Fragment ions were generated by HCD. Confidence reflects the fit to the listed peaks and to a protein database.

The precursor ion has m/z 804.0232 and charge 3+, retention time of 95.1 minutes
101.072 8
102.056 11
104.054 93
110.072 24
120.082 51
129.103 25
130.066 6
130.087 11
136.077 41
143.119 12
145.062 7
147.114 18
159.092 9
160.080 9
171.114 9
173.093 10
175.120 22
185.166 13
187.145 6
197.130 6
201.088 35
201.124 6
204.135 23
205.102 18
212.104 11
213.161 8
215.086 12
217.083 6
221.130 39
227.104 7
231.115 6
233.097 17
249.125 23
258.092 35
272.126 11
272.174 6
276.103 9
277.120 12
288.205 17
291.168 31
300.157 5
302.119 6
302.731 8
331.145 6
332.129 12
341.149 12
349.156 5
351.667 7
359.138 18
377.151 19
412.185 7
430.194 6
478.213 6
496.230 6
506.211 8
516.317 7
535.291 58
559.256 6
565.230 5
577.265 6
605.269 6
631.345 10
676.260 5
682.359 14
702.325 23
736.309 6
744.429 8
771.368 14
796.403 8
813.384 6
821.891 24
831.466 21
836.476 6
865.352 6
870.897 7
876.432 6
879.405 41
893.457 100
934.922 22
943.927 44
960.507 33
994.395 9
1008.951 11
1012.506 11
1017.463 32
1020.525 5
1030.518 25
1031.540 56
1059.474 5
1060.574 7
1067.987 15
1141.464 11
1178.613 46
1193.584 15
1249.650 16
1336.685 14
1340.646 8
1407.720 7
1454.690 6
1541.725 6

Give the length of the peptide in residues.
21 residues long.

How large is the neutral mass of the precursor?
Result 2409.048 Da; calc: (m/z − 1.00728) × 3.

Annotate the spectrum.
| m/z | ion |
|---|---|
| 147.114 | y1 |
| 204.135 | y2 |
| 291.168 | y3 |
| 535.291 | y5 |
| 682.359 | y6 |
| 796.403 | y7 |
| 893.457 | y8 |
| 1030.518 | y9 |
| 1193.584 | y10 |
| 1340.646 | y11 |
| 1454.690 | y12 |
| 1541.725 | y13 |
| 771.368 | y13^2+ |
| 821.891 | y14^2+ |
| 879.405 | y15^2+ |
| 943.927 | y16^2+ |
| 1017.463 | y17^2+ |
| 1067.987 | y18^2+ |
| 145.062 | b2 |
| 276.103 | b3 |
| 377.151 | b4 |
| 129.103 | y1-18 |
| 130.087 | y1-17 |
| 876.432 | y8-17 |
| 1012.506 | y9-18 |
| 813.384 | y14-17^2+ |
| 870.897 | y15-17^2+ |
| 934.922 | y16-18^2+ |
| 1008.951 | y17-17^2+ |
| 1059.474 | y18-17^2+ |
| 258.092 | b3-18 |
| 359.138 | b4-18 |
| 506.211 | b5-18 |
| 349.156 | a4 |
| 205.102 | internal MT-28 |
| 212.104 | internal PN |
| 215.086 | internal MT-18 |
| 217.083 | internal DT |
| 221.130 | internal TF-28 |
| 231.115 | internal TF-18 |
| 233.097 | internal MT |
| 249.125 | internal TF |
| 277.120 | internal FE |
| 496.230 | internal HPNF |
| 102.056 | immonium E |
| 104.054 | immonium M |
| 110.072 | immonium H |
| 120.082 | immonium F |
| 136.077 | immonium Y |

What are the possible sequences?
GSMTFEDTSNFYHPNFPFSGK
Confidence in the match: 99%

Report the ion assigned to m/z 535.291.
mz=535.291; ion=y5; description=the last 5 residues (PFSGK), charge 1+

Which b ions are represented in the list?
b2, b3 and b4.

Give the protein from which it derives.
Alpha-2-macroglobulin-like protein 1 (A2ML1, A8K2U0), residues 340 to 360.

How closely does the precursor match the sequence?
Error in ppm: +4.4 (calculated m/z 804.0197).